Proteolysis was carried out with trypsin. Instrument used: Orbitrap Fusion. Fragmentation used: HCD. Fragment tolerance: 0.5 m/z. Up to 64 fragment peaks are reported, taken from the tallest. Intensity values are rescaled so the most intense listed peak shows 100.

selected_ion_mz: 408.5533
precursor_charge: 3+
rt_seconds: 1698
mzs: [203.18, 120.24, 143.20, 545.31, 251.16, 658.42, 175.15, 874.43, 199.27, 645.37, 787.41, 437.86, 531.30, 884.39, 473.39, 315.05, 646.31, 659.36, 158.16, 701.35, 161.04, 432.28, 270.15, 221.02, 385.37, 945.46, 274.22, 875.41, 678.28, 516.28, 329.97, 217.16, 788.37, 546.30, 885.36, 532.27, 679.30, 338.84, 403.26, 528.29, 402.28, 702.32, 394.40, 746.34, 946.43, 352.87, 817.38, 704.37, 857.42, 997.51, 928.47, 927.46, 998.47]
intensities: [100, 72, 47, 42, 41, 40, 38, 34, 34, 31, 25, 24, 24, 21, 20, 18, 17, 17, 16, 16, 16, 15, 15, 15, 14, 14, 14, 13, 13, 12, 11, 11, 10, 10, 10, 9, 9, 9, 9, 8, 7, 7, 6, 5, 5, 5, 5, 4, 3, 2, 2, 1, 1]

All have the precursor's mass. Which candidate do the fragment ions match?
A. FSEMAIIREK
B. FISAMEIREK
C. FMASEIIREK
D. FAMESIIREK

C fits best. The b and y ion matches total 5 for A, 4 for B, 11 for C and 7 for D.

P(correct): 99%
Matched peaks: F immonium = 120.24 | a2 = 251.16 | y5^2 = 329.97 | y6-H2O^2 = 385.37 | y6^2 = 394.40 | y3 = 432.28 | y7^2 = 437.86 | y8^2 = 473.39 | y4-NH3 = 528.29 | y4 = 545.31 | y4 iso1 = 546.30 | y5 = 658.42 | y5 iso1 = 659.36 | y6 = 787.41 | y6 iso1 = 788.37 | y7-NH3 = 857.42 | y7 = 874.43 | y7 iso1 = 875.41 | y8-H2O = 927.46 | y8 = 945.46 | y8 iso1 = 946.43